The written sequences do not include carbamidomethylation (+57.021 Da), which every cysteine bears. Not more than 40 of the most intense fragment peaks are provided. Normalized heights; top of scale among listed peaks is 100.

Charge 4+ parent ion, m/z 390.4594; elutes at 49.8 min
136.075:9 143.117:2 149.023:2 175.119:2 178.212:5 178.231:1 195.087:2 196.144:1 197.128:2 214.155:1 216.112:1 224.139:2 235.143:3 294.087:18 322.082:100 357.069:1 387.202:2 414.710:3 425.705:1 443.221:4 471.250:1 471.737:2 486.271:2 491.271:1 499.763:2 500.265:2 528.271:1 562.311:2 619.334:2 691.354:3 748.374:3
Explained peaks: 136.08 is Y immonium, 175.12 is y1, 214.16 is a2, 224.14 is b2-H2O, 387.20 is b3-H2O, 443.22 is y6++, 471.74 is y7++, 486.27 is b4-H2O, 528.27 is y8++, 619.33 is y4, 748.37 is y5
Sequences that fit: {"QLYVLGHEAMK[+114.0429]R": 0.99}
Monoisotopic mass: 1557.8086 Da
Share of listed intensity explained: 16%
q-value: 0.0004
Protein: Ubiquitin-like modifier-activating enzyme 1 (UBA1, P22314)
Organism: Homo sapiens
Precursor neutral mass: 1557.808 Da
Order not shown by the fragments: Q1-V4, A9-K11

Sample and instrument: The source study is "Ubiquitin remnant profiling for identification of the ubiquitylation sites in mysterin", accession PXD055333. Source organism: Homo sapiens. Experimental condition: strain: HEK293T; material: cells; extract: K-ε-GG ubiquitin remnant peptide enrichment. For digestion, trypsin was used. For these measurements the instrument was Orbitrap Fusion Lumos and fragmentation was done by HCD.